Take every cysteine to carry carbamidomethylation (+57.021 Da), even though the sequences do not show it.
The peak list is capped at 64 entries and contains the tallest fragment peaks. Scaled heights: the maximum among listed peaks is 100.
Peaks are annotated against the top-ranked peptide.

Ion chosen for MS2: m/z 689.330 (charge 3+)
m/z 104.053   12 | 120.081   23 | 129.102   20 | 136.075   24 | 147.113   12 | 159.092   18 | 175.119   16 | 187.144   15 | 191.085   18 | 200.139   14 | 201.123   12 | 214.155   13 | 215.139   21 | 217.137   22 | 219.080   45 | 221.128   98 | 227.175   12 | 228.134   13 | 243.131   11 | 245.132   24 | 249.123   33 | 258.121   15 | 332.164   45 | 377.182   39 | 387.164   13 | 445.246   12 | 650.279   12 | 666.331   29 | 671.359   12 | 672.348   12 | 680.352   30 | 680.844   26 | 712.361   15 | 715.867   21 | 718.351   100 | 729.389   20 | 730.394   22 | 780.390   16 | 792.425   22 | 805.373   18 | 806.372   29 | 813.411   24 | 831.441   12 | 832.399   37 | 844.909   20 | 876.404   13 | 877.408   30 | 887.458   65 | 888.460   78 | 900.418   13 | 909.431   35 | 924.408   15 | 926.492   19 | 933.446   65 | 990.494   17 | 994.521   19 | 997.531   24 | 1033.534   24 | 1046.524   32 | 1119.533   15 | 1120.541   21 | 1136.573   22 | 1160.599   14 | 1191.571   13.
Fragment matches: 120.081 [immonium F]; 129.102 [y1-H2O+]; 136.075 [immonium Y]; 147.113 [y1+]; 221.128 [a2+]; 249.123 [b2+]; 666.331 [y13++]; 712.361 [y7+]; 715.867 [y14++]; 780.390 [y15++]; 813.411 [y8+]; 844.909 [y16++]; 900.418 [y17-H2O++]; 909.431 [y17++]; 926.492 [y9+]; 997.531 [y10+]; 1160.599 [y11+]
Top hit: TFEEEVGNYALTGKEN[Ammonia-loss]GPK 65%
Precursor neutral mass: 2064.968 Da

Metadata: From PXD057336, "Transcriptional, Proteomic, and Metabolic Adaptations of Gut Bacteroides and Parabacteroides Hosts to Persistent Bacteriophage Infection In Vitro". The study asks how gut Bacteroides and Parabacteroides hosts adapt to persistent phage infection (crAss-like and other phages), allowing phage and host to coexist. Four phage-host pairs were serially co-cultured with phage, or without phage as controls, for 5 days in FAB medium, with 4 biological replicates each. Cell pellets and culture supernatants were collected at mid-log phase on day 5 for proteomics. The proteins underwent trypsin digestion. Instrument: Orbitrap Exploris 480, HCD.